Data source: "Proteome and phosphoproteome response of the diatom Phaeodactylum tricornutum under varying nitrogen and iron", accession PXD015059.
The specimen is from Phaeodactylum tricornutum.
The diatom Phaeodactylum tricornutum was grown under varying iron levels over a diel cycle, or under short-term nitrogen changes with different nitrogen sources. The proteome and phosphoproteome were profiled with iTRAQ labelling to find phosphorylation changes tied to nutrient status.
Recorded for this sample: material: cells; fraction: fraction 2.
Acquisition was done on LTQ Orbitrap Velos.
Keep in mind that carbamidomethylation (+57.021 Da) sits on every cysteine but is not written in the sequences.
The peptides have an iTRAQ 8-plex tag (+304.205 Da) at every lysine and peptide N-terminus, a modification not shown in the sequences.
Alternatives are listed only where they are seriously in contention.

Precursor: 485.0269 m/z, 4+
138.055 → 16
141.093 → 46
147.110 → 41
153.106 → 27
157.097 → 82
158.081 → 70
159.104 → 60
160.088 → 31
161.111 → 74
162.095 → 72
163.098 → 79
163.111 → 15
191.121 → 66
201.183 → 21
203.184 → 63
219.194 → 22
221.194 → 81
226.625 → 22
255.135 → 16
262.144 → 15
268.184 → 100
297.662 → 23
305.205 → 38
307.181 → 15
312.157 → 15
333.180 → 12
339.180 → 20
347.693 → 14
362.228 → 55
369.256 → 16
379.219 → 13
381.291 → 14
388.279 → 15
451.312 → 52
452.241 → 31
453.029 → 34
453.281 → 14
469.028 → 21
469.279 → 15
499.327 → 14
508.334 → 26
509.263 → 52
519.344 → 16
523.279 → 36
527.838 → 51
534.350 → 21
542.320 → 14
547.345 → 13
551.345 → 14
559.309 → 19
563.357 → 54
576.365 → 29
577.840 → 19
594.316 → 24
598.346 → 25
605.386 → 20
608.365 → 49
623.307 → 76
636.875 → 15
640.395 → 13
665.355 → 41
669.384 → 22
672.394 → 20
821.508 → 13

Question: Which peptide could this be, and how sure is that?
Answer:
  M[Oxidation]AAAM[Oxidation]AGGKGK (0.99)

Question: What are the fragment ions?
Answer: 451.312 (y1 +K), 508.334 (y2 +G), 499.327 (y4^2 +GK), 527.838 (y5^2 +G), 563.357 (y6^2 +A), 636.875 (y7^2 +M[Oxidation]), 672.394 (y8^2 +A), 452.241 (b1 +M[Oxidation]), 523.279 (b2 +A), 594.316 (b3 +A), 665.355 (b4 +A), 640.395 (y8-64^2), 469.028 (parent-64^4), 305.205 (intact tag), 469.279 (parent-64^4 iso1)

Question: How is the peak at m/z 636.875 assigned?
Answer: The peak at m/z 636.875 comes from y7^2, that is, the last 7 residues (MAGGKGK), charge 2+.

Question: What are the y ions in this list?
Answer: y1, y2, y4, y5, y6, y7 and y8.

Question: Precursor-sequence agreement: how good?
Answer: The m/z calculates to 485.0323, so the error is -11.2 ppm.

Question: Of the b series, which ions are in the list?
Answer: b1, b2, b3 and b4.